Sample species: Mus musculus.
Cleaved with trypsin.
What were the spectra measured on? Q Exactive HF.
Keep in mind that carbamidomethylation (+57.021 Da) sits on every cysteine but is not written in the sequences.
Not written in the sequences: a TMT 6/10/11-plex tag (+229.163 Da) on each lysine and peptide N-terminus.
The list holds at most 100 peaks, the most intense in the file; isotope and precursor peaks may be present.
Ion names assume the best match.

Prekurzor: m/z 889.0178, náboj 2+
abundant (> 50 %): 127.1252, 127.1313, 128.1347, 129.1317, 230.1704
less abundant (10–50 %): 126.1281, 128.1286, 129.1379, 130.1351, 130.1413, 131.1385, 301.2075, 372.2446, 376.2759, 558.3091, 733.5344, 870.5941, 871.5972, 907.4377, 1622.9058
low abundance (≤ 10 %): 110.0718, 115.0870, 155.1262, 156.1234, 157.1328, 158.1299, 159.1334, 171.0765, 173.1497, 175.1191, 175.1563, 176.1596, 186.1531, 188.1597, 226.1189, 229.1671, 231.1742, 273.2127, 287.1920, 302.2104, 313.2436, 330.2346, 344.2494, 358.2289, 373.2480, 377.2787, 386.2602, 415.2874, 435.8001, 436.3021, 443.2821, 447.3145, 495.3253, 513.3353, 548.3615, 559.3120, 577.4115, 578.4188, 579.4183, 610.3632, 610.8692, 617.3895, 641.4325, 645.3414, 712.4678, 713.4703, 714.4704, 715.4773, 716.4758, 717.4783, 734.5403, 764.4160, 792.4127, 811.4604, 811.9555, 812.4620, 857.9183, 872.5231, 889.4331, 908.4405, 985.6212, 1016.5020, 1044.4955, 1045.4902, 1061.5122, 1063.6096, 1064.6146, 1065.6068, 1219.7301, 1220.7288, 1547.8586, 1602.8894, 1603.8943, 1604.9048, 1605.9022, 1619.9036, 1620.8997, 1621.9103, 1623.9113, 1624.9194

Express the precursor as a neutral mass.
1776.021 Da; that is (m/z − 1.00728) times 2.

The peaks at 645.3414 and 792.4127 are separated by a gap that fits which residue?
The gap amounts to 147.0713; the matching residue is phenylalanine (F) at residue mass 147.0684.

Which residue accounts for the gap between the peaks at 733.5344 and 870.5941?
Observed difference: 137.0597. Matching residue: histidine (H). Residue mass: 137.0589.

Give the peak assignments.
ion	m/z
y_1	376.2759
y_2	733.5344
y_3	870.5941
y_4	985.6212
y_6	1219.7301
y_6^2	610.3632
b_1	301.2075
b_2	372.2446
b_3	443.2821
b_4	558.3091
b_5	645.3414
b_6	792.4127
b_7	907.4377
b_8	1044.4955
a_1	273.2127
a_2	344.2494
a_3	415.2874
a_6	764.4160
a_8	1016.5020
imm(H)	110.0718
whole tag	230.1704
reporter ion	126.1281
reporter ion	127.1252
reporter ion	127.1313
reporter ion	128.1286
reporter ion	128.1347
reporter ion	129.1317
reporter ion	129.1379
reporter ion	130.1351
reporter ion	130.1413
reporter ion	131.1385
whole tag 13C	231.1742
b_1 13C	302.2104
b_2 13C	373.2480
y_1 13C	377.2787
b_4 13C	559.3120
y_6^2 13C	610.8692
y_2 13C	734.5403
y_3 13C	871.5972
b_7 13C	908.4405
b_8 13C	1045.4902
y_6 13C	1220.7288

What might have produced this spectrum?
AAADSFDHKK
Match confidence: high, 99%

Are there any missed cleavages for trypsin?
Cleavage did not occur after K9; the total is 1.